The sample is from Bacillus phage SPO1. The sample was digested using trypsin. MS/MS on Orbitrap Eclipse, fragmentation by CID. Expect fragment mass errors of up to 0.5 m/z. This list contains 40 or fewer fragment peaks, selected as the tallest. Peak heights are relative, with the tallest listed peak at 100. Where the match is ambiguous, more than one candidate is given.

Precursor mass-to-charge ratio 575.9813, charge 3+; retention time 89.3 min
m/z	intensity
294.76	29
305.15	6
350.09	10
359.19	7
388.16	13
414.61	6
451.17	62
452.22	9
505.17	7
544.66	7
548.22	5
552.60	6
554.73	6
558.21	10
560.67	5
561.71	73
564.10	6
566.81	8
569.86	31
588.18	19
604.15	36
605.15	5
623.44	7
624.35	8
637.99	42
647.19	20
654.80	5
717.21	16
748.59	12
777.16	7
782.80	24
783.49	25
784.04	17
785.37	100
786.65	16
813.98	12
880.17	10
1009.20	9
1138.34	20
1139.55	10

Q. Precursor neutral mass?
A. 1724.922 Da; that is (m/z − 1.00728) times 3.

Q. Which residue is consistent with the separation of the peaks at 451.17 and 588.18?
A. Subtraction gives 137.01, which matches the residue mass of histidine (H) (137.06).

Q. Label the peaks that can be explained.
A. y1+ +K[TMTpro] = 451.17; y2+ +H = 588.18; y2++ = 294.76; y6++ = 561.71; y8++ +AD = 654.80; b3+ +[TMTpro]-LAD = 604.15; b5+ +LM[Dioxidation] = 880.17; b7+ +EE = 1138.34; b8++ +H = 637.99; y4-H2O++ = 414.61; y6-H2O++ = 552.60; b7-H2O++ = 560.67; y3+ or b4+ = 717.21; y5+ or b6+ = 1009.20; y1+ 13C = 452.22; b3+ 13C = 605.15

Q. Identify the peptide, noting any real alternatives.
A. [TMTpro]-LADLM[Dioxidation]EEHK[TMTpro] (good)